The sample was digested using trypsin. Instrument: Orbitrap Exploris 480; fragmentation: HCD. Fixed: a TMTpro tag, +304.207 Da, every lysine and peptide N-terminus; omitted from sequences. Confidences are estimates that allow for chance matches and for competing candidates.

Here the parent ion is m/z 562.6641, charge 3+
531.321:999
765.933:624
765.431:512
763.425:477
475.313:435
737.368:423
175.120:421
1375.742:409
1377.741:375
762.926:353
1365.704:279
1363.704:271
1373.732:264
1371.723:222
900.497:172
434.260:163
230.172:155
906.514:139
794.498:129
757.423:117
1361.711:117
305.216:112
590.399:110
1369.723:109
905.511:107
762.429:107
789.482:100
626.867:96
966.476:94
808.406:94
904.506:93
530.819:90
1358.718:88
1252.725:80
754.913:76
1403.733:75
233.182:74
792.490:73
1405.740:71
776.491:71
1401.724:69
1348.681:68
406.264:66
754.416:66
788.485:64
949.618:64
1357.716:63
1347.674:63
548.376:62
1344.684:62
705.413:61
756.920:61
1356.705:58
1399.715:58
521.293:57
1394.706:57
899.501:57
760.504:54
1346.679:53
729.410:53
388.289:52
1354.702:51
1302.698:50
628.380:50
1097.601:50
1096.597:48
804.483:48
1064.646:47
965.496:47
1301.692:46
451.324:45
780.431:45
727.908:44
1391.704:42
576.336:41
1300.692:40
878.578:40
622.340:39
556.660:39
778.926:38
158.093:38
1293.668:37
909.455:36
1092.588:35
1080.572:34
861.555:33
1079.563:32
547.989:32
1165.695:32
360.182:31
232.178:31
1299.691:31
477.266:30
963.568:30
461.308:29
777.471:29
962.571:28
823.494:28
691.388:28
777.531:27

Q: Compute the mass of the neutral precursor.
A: Taking the proton mass 1.00728 off the m/z and then multiplying by 3 gives 1684.970 Da.

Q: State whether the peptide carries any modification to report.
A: The answer is no.

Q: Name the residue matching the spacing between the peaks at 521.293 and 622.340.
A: Difference 101.047, in line with threonine (T) (residue mass 101.048).

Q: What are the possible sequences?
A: ESTDATGLKR [secure, 99%]

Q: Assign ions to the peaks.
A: y(1)-NH3+ = 158.093, y(1)+ = 175.120, intact tag = 305.216, a(1)+ = 406.264, b(1)+ = 434.260, y(6)++ = 475.313, b(2)+ = 521.293, prec-H2O+++ = 556.660, y(2)-NH3+ = 590.399, b(3)+ = 622.340, y(9)++ = 626.867, b(4)+ = 737.368, y(4)-NH3+ = 760.504, y(4)+ = 777.531, b(5)+ = 808.406, y(5)-NH3+ = 861.555, y(5)+ = 878.578, b(6)+ = 909.455, y(6)+ = 949.618, b(7)+ = 966.476, y(7)+ = 1064.646, b(8)+ = 1079.563, b(8)+ isotope = 1080.572, y(8)+ = 1165.695, y(9)+ = 1252.725